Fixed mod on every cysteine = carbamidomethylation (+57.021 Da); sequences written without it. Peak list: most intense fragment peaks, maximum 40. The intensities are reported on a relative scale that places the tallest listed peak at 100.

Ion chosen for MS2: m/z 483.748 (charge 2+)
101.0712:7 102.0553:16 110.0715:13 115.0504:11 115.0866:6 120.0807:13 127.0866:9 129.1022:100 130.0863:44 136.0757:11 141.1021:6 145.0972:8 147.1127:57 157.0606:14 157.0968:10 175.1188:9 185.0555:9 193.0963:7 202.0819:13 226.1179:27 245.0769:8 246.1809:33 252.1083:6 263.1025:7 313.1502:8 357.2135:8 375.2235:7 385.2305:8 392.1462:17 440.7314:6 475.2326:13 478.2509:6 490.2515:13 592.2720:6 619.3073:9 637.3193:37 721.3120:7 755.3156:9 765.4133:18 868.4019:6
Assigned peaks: 102.0553 (E immonium) | 120.0807 (F immonium) | 129.1022 (y(1)-H2O) | 130.0863 (y(1)-NH3) | 147.1127 (y(1)) | 185.0555 (b(2)-NH3) | 202.0819 (b(2)) | 245.0769 (DE internal) | 246.1809 (y(2)) | 263.1025 (FD internal) | 313.1502 (b(3)-NH3) | 357.2135 (y(3)-H2O) | 375.2235 (y(3)) | 392.1462 (FDE internal) | 475.2326 (precursor-NH3²⁺) | 490.2515 (y(4)) | 592.2720 (b(5)) | 619.3073 (y(5)-H2O) | 637.3193 (y(5)) | 721.3120 (b(6)) | 765.4133 (y(6))
First choice: SNKFDEVK
Chance of being right: 99%
Elemental formula: C42H67N11O15; Theoretical neutral mass: 965.4818 Da; Cleavages seen: 6 of 7; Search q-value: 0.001; Measured neutral mass: 965.481 Da; Order taken from the database: S1-N2

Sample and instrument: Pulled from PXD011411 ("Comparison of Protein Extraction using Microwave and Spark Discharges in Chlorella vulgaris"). The biological material was derived from Chlorella vulgaris. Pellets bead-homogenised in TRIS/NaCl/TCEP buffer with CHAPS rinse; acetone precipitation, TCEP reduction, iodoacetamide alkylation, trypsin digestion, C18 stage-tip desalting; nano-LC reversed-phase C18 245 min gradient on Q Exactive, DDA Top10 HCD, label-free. Conditions of this sample: material: whole cells; treatment: spark discharge; extract: pellet; time: directly processed. Digested with trypsin. Instrument: Q Exactive; fragmentation: HCD.